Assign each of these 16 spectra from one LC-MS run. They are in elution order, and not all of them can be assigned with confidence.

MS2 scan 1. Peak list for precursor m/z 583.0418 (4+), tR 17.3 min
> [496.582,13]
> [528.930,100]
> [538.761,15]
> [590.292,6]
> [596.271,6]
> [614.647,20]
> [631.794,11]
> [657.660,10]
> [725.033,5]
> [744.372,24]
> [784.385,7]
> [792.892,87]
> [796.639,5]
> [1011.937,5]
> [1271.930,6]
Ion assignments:
y6 590.292
y11++ 538.761
y12++ +D 596.271
y13++ +A 631.794
y15++ +PK 744.372
y15+++ 496.582
y16++ +P 792.892
y16+++ 528.930
y19+++ +SGI 614.647
y20+++ +E 657.660
y16-NH3++ 784.385
Ranking: {"GTSLESGIPPKADGSEGRPSSSGR": "90%"}
Backbone bonds with an ion: 8 of 23 | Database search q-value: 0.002 | Peptide ends: one end was not made by the enzyme

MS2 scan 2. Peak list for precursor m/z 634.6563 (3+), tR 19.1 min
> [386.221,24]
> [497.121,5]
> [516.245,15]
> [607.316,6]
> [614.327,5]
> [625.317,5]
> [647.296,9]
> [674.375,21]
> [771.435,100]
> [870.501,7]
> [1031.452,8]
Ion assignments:
y6 674.375
y7 +P 771.435
y7++ 386.221
y8 +V 870.501
b5 647.296
b9 1031.452
b9++ 516.245
Ranking: {"M(ox)HSKFPASEVPPTETVK selected as M+1": "90%"}
Backbone bonds with an ion: 4 of 16 | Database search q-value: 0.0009

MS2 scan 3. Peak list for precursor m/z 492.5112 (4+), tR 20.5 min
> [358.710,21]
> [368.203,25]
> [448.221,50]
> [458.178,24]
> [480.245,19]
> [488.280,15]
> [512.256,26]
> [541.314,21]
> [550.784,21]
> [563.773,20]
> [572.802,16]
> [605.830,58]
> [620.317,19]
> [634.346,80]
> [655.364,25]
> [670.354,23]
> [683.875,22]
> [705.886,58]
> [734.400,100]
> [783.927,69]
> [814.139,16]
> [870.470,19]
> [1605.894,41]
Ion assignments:
y4 541.314
y10++ 634.346
y11++ +V 683.875
y12++ +T 734.400
y13++ +V 783.927
Ranking: {"VGDEVTVE(cam)VLRGDHKEK": "10%", "VGDEVTVEVLRGD(cam)HKEK": "10%", "VGDEVTVEVLRGDHK(cam)EK": "5%"}
Same sequence; the site is what is uncertain.

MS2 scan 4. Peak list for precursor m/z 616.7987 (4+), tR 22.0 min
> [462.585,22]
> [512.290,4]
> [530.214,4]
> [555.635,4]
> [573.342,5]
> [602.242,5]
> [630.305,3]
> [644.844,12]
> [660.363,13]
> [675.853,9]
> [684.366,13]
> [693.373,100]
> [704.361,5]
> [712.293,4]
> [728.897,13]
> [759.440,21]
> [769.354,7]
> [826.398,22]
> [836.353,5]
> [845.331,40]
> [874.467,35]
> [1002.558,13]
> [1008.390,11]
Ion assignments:
y5 573.342
y6 +S 660.363
y7 +V 759.440
y8 +N(deam) 874.467
y9 +K 1002.558
y12++ +GTQ 644.844
y13++ +P 693.373
y13+++ 462.585
y14++ +A 728.897
b8 845.331
b9 +Y 1008.390
y13-H2O++ 684.366
b7-H2O 712.293
Ranking: {"DQKGGDEDYAPGTQKN(deam)VSGEVIR": "90%"}
Backbone bonds with an ion: 9 of 22 | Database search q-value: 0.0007

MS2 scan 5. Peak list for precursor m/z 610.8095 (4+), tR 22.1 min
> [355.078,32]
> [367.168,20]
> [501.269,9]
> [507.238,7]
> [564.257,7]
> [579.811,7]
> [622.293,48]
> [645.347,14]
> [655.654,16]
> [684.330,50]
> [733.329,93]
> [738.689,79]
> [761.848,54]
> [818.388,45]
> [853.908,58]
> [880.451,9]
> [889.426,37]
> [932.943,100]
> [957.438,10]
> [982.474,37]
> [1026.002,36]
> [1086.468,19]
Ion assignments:
y6 733.329
y6++ 367.168
y8 +SH 957.438
y9 +E 1086.468
y13++ 761.848
y14++ +L 818.388
y15++ +A 853.908
y16++ +A 889.426
y17++ +S 932.943
y17+++ 622.293
y18++ +V 982.474
y19++ +S 1026.002
y19+++ 684.330
y20+++ +Y 738.689
Ranking: {"LIYSVSAALGHNKESHPE(me)C(cam)SAR": "50%", "LIYSVSAALGHNKESHPEC(cam)SAR(me)": "40%"}
Same sequence; the site is what is uncertain.

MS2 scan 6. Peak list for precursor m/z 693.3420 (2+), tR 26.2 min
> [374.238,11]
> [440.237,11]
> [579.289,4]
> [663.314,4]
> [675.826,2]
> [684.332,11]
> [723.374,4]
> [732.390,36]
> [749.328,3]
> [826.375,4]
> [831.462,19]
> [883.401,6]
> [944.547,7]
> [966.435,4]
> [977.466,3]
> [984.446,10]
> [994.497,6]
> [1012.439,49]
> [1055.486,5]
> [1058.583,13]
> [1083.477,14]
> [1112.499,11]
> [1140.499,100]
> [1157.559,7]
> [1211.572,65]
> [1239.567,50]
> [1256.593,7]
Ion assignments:
y4 374.238
y7 +YGE 723.374
y8++ +R 440.237
y9 +D 994.497
y10 +Y 1157.559
y10++ 579.289
b5 663.314
b6 +Y 826.375
b7 +G 883.401
b8 +E 1012.439
b9 +A 1083.477
b10 +G 1140.499
b11 +V 1239.567
y9-NH3 977.466
a8 984.446
a9 1055.486
a10 1112.499
a11 1211.572
parent-H2O++ 684.332
Ranking: {"(fo)-SLYDRYGEAGVK": "70%", "S(fo)LYDRYGEAGVK": "20%"}
Same sequence; the site is what is uncertain.

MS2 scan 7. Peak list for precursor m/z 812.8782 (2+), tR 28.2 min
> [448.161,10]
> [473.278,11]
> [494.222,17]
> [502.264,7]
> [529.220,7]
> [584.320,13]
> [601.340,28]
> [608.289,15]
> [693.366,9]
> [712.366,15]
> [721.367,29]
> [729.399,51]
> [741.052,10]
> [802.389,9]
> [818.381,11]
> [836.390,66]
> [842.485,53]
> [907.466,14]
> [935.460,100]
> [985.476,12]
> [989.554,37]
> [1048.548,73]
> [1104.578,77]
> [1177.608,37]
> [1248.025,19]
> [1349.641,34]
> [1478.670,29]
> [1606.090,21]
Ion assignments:
y4 473.278
y5 +Q 601.340
y6 +Q 729.399
y7 +L 842.485
y8 +F 989.554
y9 +D 1104.578
y5-NH3 584.320
y6-NH3 712.366
Ranking: {"GGEEM(ox)DFLQQQGIR selected as M+1": "90%"}
Backbone bonds with an ion: 6 of 13 | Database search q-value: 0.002

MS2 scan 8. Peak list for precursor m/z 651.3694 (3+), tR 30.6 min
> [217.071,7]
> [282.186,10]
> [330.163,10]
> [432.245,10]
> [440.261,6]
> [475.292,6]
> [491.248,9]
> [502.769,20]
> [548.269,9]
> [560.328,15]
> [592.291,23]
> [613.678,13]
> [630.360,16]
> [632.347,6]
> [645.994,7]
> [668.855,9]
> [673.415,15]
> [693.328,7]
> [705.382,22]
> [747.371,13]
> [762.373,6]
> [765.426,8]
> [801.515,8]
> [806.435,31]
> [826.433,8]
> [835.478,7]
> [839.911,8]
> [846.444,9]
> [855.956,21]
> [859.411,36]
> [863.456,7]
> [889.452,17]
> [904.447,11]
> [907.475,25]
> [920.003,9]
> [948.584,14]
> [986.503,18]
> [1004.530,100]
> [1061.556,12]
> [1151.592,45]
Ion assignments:
y4 491.248
y5 +T 592.291
y6 +L 705.382
y7 +T 806.435
y8 +T 907.475
y9 +P 1004.530
y9++ 502.769
y10 +F 1151.592
y11++ +K(cam) 668.855
y14++ +FNI 855.956
y15++ +K 920.003
b7 948.584
y8-H2O 889.452
y9-H2O 986.503
Ranking: {"IKFNIK(cam)FPTTLTSEQK": "25%", "IK(cam)FNIKFPTTLTSEQK": "25%", "(cam)-IKFNIKFPTTLTSEQK": "10%"}
Same sequence; the site is what is uncertain.

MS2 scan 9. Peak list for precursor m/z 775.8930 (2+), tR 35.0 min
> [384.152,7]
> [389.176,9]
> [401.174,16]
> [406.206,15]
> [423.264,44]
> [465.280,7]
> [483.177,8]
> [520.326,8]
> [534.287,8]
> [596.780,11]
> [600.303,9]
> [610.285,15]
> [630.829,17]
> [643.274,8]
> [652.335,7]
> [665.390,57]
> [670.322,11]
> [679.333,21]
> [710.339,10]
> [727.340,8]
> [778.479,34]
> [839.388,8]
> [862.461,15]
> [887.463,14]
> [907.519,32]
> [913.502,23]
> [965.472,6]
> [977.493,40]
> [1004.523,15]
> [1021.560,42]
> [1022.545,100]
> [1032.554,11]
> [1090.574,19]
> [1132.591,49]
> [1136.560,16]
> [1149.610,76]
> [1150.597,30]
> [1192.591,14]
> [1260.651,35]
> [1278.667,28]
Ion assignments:
y3 +YLK 423.264
y5 +LE 665.390
y6 +I 778.479
y7 +E 907.519
y8 +N(deam) 1022.545
y9 +Q 1150.597
y10 +Q 1278.667
b4 401.174
y4-H2O 534.287
y8-H2O 1004.523
y9-H2O 1132.591
y10-H2O 1260.651
y10-H2O++ 630.829
b4-NH3 384.152
Ranking: {"SANQQN(deam)EILEYLK": "50%", "SANQQNEILEYLK selected as M+1": "20%", "SAN(deam)QQNEILEYLK": "15%", "SANQQ(deam)NEILEYLK": "10%"}

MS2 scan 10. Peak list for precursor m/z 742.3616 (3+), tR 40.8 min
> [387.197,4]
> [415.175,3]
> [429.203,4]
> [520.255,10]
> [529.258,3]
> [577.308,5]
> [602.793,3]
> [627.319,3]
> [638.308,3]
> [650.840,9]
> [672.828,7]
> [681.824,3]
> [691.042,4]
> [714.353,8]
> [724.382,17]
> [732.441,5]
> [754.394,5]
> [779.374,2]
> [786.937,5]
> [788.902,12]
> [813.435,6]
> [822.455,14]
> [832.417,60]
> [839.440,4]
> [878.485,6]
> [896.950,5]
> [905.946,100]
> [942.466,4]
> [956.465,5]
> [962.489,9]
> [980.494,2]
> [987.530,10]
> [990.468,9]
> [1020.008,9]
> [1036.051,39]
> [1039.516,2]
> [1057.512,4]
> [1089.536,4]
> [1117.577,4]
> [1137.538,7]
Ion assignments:
y8 754.394
y12++ 577.308
y13++ +F 650.840
y14++ +F 724.382
y15++ +E 788.902
y16++ +S 832.417
y17++ +F 905.946
y18++ +I 962.489
y19++ +D 1020.008
b4 415.175
y10-NH3 980.494
y17-H2O++ 896.950
Ranking: {"ADDIFSEFFGVSRPSGPSGPR": "90%"}
Backbone bonds with an ion: 9 of 20 | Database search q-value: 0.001 | Peptide ends: one end was not made by the enzyme

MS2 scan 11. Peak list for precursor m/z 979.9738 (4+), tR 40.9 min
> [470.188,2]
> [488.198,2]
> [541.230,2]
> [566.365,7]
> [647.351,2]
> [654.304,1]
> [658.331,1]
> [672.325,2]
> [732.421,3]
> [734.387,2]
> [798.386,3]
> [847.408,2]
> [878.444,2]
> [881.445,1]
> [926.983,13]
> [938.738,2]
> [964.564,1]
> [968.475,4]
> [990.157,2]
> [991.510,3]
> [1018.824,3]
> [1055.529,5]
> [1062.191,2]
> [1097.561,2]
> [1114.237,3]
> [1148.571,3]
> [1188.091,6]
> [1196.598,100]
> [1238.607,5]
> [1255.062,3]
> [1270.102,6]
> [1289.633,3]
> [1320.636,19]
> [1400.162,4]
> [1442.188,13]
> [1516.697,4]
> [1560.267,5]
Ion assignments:
y5 647.351
y6 +S 734.387
y7 +F 881.445
y8 +S 968.475
y14++ 878.444
y15++ +P 926.983
y17++ +EQ 1055.529
y20++ +PNA 1196.598
y21++ +M(ox) 1270.102
y22++ +T 1320.636
y25++ +SGV 1442.188
b5 488.198
b7 +AL 672.325
b24++ 1289.633
y20-NH3++ 1188.091
b5-H2O 470.188
b6-H2O 541.230
b7-H2O 654.304
Ranking: {"SAAEEALQSFSGVTM(ox)PNAEQPFRLNWASFSTGEK(cam)R": "30%", "SAAEEALQSFSGVTM(ox)PNAEQPFRLNWASFSTGE(cam)KR": "10%"}
Same sequence; the site is what is uncertain.

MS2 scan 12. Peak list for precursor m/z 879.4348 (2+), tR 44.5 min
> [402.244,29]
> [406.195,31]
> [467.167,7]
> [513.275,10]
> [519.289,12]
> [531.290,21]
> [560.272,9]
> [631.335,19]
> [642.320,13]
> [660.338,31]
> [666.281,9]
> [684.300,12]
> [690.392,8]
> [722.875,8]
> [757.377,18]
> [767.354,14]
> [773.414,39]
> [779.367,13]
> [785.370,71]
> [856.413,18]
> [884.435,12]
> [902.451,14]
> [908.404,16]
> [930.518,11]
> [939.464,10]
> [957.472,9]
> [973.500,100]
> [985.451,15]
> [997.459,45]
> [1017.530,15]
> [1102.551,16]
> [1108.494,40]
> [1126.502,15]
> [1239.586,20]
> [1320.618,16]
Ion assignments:
y3 +LNR 402.244
y4 +E 531.290
y5 +E 660.338
y6 +I 773.414
y7 +E 902.451
y8 +A 973.500
y9 +E(al) 1126.502
y10 +L 1239.586
b3 +YIE 406.195
b4 +L 519.289
b6 +LE(al) 785.370
b7 +A 856.413
b8 +E 985.451
y4-H2O 513.275
y5-H2O 642.320
y7-H2O 884.435
y9-H2O 1108.494
b6-H2O 767.354
a6 757.377
Ranking: {"YIELLEAEIEELNR + an aluminium ion in place of three protons (+23.958 Da) (site open)": "90%"}

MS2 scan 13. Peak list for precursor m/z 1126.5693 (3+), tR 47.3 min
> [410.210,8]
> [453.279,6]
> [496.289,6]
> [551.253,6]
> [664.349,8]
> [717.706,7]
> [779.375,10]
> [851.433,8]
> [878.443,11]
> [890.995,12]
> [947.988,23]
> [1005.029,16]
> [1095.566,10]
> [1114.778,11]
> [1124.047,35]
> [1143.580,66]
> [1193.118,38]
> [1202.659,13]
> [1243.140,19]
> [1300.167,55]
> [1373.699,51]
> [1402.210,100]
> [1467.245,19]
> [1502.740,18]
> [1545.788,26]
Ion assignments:
y17++ 947.988
y20++ +YDI 1143.580
y21++ +V 1193.118
y23++ +DV 1300.167
y24++ +F 1373.699
y25++ +G 1402.210
Ranking: {"SSLSAEGFDVVYDIN(deam)GREAEEVEPILEALPK": "40%"}

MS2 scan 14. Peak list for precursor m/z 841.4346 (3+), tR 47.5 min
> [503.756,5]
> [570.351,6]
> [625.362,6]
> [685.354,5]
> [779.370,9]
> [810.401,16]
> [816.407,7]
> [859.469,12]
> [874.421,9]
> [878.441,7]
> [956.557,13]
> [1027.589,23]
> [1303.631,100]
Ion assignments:
y6 685.354
y7 +M 816.407
y11 1303.631
b7 625.362
b9 +YA 859.469
Ranking: {"IAAAQGLYAM(ox)VLPGFWMDIGQPR selected as M+1": "60%"}

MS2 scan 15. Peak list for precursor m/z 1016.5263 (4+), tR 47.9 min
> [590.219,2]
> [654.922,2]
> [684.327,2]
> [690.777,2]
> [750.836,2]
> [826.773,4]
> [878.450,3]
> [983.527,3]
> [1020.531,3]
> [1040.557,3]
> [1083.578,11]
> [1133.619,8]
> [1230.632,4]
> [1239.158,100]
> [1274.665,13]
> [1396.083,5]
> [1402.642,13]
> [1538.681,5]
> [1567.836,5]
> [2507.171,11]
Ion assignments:
y14 1567.836
y20++ 1083.578
y23++ +PDV 1239.158
y24++ +A 1274.665
b14 1402.642
y23-NH3++ 1230.632
Ranking: {"ASENGPDLSIFVGDLAPDVSDAVLLETFAGRYPSVK(cam)GAK": "25%", "ASENGPDLSIFVGDLAPDVSDAVLLE(cam)TFAGRYPSVKGAK": "10%"}
Same sequence; the site is what is uncertain.

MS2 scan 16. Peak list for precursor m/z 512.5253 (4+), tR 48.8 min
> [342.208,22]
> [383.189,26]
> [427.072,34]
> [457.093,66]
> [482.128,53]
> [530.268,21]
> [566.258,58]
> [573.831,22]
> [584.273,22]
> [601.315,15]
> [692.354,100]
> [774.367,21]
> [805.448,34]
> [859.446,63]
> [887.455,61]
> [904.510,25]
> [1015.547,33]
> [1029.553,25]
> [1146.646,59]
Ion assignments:
y6 692.354
y7 +I 805.448
y8 +V 904.510
y10 +IE 1146.646
y10++ 573.831
b7 584.273
y9-H2O 1015.547
b7-H2O 566.258
internal VIE 342.208
internal PGDLF 530.268
Ranking: {"GGSPGDLFAVIEVIPDPVLK and an aluminium ion in place of three protons (+23.958 Da), position not fixed by the fragments": "40%"}

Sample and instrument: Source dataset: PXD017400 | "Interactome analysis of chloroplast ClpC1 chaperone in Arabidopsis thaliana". Derived from Arabidopsis thaliana. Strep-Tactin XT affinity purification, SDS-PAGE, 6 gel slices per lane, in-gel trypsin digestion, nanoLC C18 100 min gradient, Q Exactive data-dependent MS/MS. Conditions of this sample: material: rosette leaf, StrepTactin affinity eluate. Digestion was done with trypsin. Analysis was carried out on Q Exactive.